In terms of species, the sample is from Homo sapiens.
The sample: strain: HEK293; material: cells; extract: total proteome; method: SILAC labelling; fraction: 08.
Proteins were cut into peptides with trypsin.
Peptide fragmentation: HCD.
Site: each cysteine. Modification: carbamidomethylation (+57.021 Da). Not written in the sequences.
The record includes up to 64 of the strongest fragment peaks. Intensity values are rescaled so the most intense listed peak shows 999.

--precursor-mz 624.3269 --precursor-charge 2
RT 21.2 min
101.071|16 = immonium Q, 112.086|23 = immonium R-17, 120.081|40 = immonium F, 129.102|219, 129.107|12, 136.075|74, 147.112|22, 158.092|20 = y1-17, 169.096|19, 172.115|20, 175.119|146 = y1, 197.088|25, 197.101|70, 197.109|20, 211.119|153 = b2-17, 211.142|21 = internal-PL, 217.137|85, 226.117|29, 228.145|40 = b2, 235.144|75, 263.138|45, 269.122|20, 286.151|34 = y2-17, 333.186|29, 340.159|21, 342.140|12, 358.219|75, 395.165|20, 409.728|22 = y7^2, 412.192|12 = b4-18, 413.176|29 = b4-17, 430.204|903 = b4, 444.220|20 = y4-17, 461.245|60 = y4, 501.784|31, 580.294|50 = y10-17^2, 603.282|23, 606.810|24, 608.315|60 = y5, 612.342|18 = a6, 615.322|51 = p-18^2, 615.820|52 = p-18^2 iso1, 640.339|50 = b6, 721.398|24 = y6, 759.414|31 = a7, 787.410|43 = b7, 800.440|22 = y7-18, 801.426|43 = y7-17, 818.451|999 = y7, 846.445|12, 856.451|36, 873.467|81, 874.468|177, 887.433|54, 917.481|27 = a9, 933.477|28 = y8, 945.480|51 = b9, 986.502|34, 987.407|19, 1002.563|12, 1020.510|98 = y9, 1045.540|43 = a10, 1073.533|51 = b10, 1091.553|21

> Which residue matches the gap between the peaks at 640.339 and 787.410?
The residue mass of phenylalanine (F) is 147.068, which matches the gap of 147.071.

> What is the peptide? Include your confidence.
{"ARSDPLFSAQR": 0.99}

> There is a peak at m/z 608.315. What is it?
The ion observed at m/z 608.315 is y5. It represents the last 5 residues (FSAQR), charge 1+.